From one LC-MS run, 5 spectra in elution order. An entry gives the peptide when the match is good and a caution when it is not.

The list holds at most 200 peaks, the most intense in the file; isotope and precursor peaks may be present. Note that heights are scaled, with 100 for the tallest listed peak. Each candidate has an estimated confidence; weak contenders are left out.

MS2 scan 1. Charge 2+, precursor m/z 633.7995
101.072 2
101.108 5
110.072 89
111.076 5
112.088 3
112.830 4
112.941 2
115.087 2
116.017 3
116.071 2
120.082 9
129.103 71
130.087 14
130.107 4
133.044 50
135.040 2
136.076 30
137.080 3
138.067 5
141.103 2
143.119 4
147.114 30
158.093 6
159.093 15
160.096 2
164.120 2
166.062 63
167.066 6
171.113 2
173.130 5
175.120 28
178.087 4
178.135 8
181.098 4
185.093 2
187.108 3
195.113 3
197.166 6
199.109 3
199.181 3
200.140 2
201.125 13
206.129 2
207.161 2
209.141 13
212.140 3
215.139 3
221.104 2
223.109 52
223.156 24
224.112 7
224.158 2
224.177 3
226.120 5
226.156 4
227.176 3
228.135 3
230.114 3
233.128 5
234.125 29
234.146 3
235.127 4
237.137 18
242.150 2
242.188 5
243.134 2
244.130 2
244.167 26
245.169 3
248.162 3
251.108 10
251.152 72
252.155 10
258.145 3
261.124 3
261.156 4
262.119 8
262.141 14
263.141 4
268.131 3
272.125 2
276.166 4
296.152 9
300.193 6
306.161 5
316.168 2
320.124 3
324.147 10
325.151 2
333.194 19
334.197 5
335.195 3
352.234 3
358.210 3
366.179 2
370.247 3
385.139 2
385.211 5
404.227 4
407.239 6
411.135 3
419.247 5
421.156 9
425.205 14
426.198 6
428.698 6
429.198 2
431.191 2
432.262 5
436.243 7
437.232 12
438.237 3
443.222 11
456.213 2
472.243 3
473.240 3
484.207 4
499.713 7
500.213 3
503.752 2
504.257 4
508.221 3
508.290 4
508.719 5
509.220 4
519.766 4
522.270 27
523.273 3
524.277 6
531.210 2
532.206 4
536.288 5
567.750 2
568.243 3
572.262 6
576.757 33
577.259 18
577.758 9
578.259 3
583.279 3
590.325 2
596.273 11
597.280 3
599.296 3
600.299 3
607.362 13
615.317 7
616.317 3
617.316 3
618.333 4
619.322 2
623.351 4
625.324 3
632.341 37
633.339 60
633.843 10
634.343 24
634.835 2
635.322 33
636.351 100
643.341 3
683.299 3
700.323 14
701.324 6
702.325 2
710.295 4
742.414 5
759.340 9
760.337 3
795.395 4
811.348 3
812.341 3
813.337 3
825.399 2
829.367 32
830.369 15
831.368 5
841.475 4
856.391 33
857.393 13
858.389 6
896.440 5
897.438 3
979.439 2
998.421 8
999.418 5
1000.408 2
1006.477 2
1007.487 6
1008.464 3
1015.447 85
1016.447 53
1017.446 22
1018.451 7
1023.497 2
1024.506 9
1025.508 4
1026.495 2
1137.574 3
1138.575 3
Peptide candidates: {"IHWEQEHMR via the M+1 peak": "99%"}
Peak annotations:
110.072	H immonium
1015.447	y7
251.152	b2
1016.447	y7 isotope
576.757	y8++
829.367	y6
175.120	y1
223.156	a2
1017.446	y7 2nd isotope
577.259	y8++ isotope
830.369	y6 isotope
159.093	W immonium
700.323	y5
437.232	b3
443.222	y3
252.155	b2 isotope
577.758	y8++ 2nd isotope
998.421	y7-NH3
1018.451	y7 3rd isotope
499.713	y7-NH3++
158.093	y1-NH3
701.324	y5 isotope
426.198	y3-NH3
572.262	y4
999.418	y7-NH3 isotope
831.368	y6 2nd isotope
306.161	y2
111.076	H immonium isotope
500.213	y7-NH3++ isotope
578.259	y8++ 3rd isotope
568.243	y8-NH3++
112.088	R-NH3 immonium
812.341	y6-NH3
438.237	b3 isotope
683.299	y5-NH3
160.096	W immonium isotope
101.072	Q immonium
567.750	y8-H2O++
224.158	a2 isotope
702.325	y5 2nd isotope

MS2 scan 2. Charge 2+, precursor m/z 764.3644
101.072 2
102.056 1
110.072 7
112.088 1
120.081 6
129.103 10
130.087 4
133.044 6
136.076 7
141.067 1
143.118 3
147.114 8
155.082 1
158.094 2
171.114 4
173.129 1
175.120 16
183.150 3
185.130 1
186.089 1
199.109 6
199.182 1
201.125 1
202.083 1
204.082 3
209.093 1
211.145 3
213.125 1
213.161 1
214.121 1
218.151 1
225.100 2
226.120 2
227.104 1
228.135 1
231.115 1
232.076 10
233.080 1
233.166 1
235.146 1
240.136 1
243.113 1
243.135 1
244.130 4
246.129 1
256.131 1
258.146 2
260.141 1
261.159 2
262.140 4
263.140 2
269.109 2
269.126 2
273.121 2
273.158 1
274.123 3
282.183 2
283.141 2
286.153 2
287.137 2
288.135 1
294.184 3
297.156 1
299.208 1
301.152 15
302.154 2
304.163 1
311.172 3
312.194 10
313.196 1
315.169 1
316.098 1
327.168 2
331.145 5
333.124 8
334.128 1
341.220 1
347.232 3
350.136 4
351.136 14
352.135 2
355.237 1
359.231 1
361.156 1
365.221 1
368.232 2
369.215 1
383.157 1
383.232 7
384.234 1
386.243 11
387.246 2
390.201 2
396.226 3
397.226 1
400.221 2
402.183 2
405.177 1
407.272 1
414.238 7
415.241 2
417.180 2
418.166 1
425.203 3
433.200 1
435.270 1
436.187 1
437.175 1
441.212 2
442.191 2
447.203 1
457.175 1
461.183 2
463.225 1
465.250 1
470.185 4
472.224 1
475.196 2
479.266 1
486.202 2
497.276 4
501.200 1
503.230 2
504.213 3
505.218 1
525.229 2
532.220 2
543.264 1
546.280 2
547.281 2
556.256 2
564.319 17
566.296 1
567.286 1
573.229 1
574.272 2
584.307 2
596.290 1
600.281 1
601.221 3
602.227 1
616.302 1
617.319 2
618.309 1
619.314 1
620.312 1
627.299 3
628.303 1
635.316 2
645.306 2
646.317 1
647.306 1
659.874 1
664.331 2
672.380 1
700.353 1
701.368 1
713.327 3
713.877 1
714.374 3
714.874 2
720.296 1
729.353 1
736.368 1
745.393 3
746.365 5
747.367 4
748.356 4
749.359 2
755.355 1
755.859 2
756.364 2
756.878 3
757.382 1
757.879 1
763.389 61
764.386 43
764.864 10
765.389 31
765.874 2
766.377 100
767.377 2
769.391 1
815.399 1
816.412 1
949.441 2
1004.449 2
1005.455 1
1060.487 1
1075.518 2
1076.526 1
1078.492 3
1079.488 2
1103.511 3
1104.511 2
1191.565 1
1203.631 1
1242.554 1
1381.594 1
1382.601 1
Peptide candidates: {"ERPQSN[+0.9840]SFGVYDK": "55%", "ERPQ[+0.9840]SNSFGVYDK": "10%"}
The doubt is over which residue is modified.
Peak annotations (first sequence):
129.103	y1-H2O
147.114	y1
136.076	Y immonium
120.081	F immonium
262.140	y2
244.130	y2-H2O
130.087	y1-NH3
713.327	b6
1103.511	b10
425.203	y3
286.153	b2
1004.449	b9
269.126	b2-NH3
756.364	precursor-H2O++ 2nd isotope
1075.518	a10
1104.511	b10 isotope
755.859	precursor-H2O++ isotope
101.072	Q immonium
815.399	y7
755.355	precursor-H2O++
112.088	R-NH3 immonium
1076.526	a10 isotope
102.056	a1
1005.455	b9 isotope

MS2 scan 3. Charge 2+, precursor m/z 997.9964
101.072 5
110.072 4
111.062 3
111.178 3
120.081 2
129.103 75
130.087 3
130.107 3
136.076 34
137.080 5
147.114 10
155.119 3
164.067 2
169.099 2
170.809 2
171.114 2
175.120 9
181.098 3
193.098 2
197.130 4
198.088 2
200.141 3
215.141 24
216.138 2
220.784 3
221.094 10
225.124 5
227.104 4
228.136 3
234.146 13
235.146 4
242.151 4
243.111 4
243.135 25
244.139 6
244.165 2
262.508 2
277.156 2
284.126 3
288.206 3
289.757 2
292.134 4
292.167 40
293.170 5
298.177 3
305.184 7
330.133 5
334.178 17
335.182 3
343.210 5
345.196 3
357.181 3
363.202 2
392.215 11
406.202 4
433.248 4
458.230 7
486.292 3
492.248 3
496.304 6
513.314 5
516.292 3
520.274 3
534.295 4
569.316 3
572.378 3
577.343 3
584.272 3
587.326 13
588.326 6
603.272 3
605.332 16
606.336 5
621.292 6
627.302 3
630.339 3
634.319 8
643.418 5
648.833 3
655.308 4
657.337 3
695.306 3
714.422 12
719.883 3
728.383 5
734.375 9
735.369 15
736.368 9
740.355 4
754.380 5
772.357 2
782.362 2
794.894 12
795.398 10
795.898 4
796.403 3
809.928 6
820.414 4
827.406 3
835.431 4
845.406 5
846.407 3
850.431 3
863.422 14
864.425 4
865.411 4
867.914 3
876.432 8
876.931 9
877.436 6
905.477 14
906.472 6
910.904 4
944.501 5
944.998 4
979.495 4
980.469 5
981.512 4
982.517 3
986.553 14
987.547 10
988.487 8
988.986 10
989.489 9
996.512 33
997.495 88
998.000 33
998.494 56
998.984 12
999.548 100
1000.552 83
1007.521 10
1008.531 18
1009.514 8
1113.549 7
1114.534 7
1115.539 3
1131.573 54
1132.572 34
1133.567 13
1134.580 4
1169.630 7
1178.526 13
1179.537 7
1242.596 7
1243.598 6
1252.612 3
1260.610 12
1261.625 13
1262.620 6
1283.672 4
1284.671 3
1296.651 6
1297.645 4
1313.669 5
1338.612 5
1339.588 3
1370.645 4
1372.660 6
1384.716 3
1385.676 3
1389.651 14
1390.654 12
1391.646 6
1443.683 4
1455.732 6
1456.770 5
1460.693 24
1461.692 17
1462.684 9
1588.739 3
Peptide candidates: {"EIYKAEEPEGLTNQSASK via the M+1 peak": "99%"}
Peak annotations:
997.495	precursor++
129.103	y1-H2O
998.494	precursor++ 2nd isotope
1131.573	y11
292.167	internal-YK
1132.572	y11 isotope
136.076	Y immonium
998.000	precursor++ isotope
243.135	b2
1460.693	y14
215.141	a2
1461.692	y14 isotope
605.332	b5
735.369	y7
1389.651	y13
905.477	y9
863.422	b7
1133.567	y11 2nd isotope
234.146	y2
587.326	b5-H2O
1260.610	y12
1390.654	y13 isotope
794.894	y15++
392.215	y4
988.986	precursor-H2O++ isotope
147.114	y1
795.398	y15++ isotope
989.489	precursor-H2O++ 2nd isotope
734.375	b6
876.931	y16++ isotope
1462.684	y14 2nd isotope
736.368	y7 isotope
876.432	y16++
988.487	precursor-H2O++
634.319	y6
458.230	internal-KAEE
1114.534	y11-NH3
305.184	y3
1113.549	y11-H2O
1242.596	b11-NH3
1391.646	y13 2nd isotope
588.326	b5-H2O isotope
244.139	b2 isotope
877.436	y16++ 2nd isotope
1243.598	b11-NH3 isotope
293.170	internal-YK isotope
845.406	b15++
225.124	b2-H2O
137.080	Y immonium isotope
101.072	Q immonium
606.336	b5 isotope
330.133	internal-AEE
864.425	b7 isotope
406.202	b3
534.295	b4
1443.683	y14-NH3
243.111	internal-NQ
235.146	y2 isotope
227.104	internal-EP
795.898	y15++ 2nd isotope
284.126	internal-PEG
1115.539	y11-NH3 isotope
796.403	y15++ 3rd isotope
130.087	y1-NH3
492.248	internal-YKAE
520.274	y5
200.141	internal-KA
130.107	y1-H2O isotope
867.914	y16-NH3++
171.114	internal-GL
363.202	internal-YKA
277.156	internal-IY
216.138	y2-H2O

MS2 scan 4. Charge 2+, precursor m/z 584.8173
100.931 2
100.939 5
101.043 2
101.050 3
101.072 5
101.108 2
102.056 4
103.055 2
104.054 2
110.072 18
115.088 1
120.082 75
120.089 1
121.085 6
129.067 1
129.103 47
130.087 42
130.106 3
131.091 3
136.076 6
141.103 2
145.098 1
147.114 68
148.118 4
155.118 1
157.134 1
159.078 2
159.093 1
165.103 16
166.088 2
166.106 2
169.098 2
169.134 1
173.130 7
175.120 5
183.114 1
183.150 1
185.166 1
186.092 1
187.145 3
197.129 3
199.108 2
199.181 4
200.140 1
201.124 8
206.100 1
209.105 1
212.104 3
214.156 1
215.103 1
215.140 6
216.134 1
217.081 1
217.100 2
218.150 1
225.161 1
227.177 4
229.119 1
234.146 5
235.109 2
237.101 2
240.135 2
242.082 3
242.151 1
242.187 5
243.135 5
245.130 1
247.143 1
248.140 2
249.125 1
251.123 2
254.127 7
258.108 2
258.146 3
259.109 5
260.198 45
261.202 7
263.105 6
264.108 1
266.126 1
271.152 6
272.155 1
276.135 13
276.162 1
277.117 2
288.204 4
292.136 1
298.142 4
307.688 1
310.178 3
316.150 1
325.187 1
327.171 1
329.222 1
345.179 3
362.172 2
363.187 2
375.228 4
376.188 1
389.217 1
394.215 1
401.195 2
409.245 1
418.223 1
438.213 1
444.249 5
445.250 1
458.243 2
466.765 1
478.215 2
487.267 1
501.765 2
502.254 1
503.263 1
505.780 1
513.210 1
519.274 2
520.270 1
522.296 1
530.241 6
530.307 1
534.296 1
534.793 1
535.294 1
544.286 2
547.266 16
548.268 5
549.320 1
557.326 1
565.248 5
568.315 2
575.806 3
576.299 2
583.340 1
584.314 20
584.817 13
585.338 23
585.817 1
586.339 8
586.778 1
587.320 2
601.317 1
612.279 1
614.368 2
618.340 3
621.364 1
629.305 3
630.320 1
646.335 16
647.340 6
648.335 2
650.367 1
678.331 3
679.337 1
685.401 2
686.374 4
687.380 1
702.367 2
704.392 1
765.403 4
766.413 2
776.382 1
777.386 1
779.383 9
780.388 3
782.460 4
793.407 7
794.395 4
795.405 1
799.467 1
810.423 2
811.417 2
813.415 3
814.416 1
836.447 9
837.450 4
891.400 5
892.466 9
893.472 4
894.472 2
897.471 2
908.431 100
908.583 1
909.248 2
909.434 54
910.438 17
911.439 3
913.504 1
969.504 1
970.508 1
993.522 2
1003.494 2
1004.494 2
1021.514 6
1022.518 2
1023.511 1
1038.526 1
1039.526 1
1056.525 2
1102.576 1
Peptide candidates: {"NRFEVFDIK via the M+1 peak": "99%"}
Peak annotations:
908.431	b7
120.082	F immonium
147.114	y1
909.434	b7 isotope
129.103	y1-H2O
260.198	y2
130.087	y1-NH3
584.314	precursor++
910.438	b7 2nd isotope
646.335	b5
547.266	b4
584.817	precursor++ isotope
201.124	internal-EV-CO
254.127	b2-NH3
793.407	b6
261.202	y2 isotope
121.085	F immonium isotope
263.105	internal-FD
647.340	b5 isotope
530.241	b4-NH3
271.152	b2
1021.514	b8
242.187	y2-H2O
548.268	b4 isotope
891.400	b7-NH3
259.109	internal-FE-H2O
765.403	a6
148.118	y1 isotope
375.228	y3
102.056	E immonium
130.106	y1-H2O isotope
629.305	b5-NH3
911.439	b7 3rd isotope
575.806	precursor-NH3++
131.091	y1-NH3 isotope
618.340	a5
766.413	a6 isotope
1022.518	b8 isotope
362.172	internal-VFD
519.274	a4
101.108	K immonium
897.471	y7
277.117	internal-FE
993.522	a8
401.195	b3-NH3
235.109	internal-FD-CO
522.296	y4
776.382	b6-NH3
621.364	y5
376.188	internal-FEV
777.386	b6-NH3 isotope
418.223	b3
502.254	b8-H2O++
264.108	internal-FD isotope
249.125	internal-FE-CO
229.119	internal-EV
272.155	b2 isotope
247.143	internal-VF

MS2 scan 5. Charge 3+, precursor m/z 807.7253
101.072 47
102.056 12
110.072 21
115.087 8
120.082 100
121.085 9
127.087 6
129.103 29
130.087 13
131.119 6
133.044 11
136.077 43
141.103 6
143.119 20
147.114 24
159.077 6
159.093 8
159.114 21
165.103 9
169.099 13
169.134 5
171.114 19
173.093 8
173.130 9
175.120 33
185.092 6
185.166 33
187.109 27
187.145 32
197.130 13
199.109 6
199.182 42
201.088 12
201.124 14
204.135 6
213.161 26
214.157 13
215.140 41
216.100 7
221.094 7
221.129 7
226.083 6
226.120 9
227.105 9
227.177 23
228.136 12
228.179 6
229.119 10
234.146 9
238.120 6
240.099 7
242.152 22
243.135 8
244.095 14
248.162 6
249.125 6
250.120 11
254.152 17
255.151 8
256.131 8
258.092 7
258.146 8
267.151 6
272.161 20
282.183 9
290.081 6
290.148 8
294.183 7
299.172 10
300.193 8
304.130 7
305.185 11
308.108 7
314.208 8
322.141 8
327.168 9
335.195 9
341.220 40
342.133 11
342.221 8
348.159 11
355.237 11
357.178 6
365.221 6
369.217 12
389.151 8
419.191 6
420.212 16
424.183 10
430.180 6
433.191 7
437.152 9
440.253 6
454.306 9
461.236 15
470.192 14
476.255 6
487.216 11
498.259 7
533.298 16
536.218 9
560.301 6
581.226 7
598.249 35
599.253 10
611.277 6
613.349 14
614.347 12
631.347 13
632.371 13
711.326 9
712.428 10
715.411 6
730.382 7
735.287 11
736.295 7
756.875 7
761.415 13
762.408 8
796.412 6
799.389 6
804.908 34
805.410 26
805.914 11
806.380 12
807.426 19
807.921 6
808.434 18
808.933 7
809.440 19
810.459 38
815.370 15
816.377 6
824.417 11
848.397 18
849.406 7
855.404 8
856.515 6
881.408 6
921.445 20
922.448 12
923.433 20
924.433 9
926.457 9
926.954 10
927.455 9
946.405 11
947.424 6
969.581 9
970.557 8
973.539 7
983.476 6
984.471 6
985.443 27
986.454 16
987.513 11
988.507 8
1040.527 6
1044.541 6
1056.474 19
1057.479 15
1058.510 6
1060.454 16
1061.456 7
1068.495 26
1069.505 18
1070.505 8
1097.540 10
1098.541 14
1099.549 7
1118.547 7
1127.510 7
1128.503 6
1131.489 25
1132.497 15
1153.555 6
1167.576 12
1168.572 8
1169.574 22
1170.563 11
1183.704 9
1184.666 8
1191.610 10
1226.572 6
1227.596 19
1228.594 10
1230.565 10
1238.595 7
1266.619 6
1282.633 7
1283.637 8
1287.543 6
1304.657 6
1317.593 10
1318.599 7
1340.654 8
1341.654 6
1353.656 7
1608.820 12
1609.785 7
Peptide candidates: {"ILPEDQQPC[+57.0215]TAVFC[+57.0215]EVIDASK via the M+1 peak": "99%"}
Peak annotations:
120.082	F immonium
101.072	Q immonium
199.182	a2
598.249	internal-PEDQQ
129.103	y1-H2O
1068.495	y9
147.114	y1
227.177	b2
272.161	internal-TAV
921.445	y8
1069.505	y9 isotope
254.152	internal-TAV-H2O
420.212	y4
533.298	y5
470.192	internal-PEDQ
130.087	y1-NH3
632.371	y6
761.415	y7
922.448	y8 isotope
102.056	E immonium
1167.576	y10
305.185	y3
342.133	internal-PED
824.417	b7
133.044	C(cam) immonium
599.253	internal-PEDQQ isotope
121.085	F immonium isotope
536.218	internal-VFC[+57.0215]E
234.146	y2
437.152	internal-FC[+57.0215]E
1070.505	y9 2nd isotope
389.151	internal-C[+57.0215]EV
258.146	y5-H2O++
1168.572	y10 isotope
1238.595	y11
228.179	b2 isotope
984.471	y17++
430.180	internal-PC[+57.0215]TA
267.151	y5++

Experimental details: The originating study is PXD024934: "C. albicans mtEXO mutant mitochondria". The sample comes from Candida albicans. The sample: material: isolated mitochondria; extract: FASP trypsin digest. Proteins were subjected to digestion with trypsin. Instrument used: LTQ Orbitrap Elite. Fragmentation used: HCD.